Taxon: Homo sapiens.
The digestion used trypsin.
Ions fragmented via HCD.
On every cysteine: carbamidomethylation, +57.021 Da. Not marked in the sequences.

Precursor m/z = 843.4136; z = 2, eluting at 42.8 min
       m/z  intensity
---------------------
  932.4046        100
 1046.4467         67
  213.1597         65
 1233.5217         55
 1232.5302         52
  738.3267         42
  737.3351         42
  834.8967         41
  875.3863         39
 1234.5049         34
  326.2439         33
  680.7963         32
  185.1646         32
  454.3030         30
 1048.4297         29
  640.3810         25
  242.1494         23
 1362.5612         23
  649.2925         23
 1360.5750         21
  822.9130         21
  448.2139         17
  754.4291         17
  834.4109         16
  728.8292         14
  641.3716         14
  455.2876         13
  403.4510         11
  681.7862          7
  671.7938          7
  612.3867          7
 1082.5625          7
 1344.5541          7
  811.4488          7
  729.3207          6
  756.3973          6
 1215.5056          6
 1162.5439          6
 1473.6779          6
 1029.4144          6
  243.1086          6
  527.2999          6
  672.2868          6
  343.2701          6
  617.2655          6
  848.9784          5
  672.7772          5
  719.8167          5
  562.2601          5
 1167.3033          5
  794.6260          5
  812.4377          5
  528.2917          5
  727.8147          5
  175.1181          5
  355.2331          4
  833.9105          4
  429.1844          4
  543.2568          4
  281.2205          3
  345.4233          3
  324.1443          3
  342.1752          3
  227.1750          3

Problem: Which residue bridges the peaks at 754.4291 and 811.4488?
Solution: Difference 57.0197, in line with glycine (G) (residue mass 57.0215).

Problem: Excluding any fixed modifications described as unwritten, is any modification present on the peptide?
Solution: No, nothing to report.

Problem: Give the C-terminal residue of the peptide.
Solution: The residue is arginine (R).

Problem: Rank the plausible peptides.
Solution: VIIQWNGPESNSGER [confident, 99%]

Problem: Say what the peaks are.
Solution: y1+ (175.1181), a2+ (185.1646), b2+ (213.1597), internal II (227.1750), internal IQ (242.1494), b3+ (326.2439), internal IIQ (355.2331), y8-H2O++ (429.1844), y4+ (448.2139), b4+ (454.3030), y5+ (562.2601), a5+ (612.3867), b5+ (640.3810), y6+ (649.2925), y12-H2O++ (671.7938), y12-NH3++ (672.2868), y12++ (680.7963), y13-NH3++ (728.8292), y13++ (737.3351), b6+ (754.4291), b7+ (811.4488), prec-H2O++ (834.4109), prec-NH3++ (834.8967), y8+ (875.3863), y9+ (932.4046), y10-NH3+ (1029.4144), y10+ (1046.4467), y11-NH3+ (1215.5056), y11+ (1232.5302), y12+ (1360.5750), y13+ (1473.6779)

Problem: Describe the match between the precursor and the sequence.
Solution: The theoretical value, m/z 843.4157, yields a relative error of -2.5 ppm.

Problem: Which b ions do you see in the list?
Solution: b2, b3, b4, b5, b6 and b7.

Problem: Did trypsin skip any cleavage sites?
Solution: Count: 0.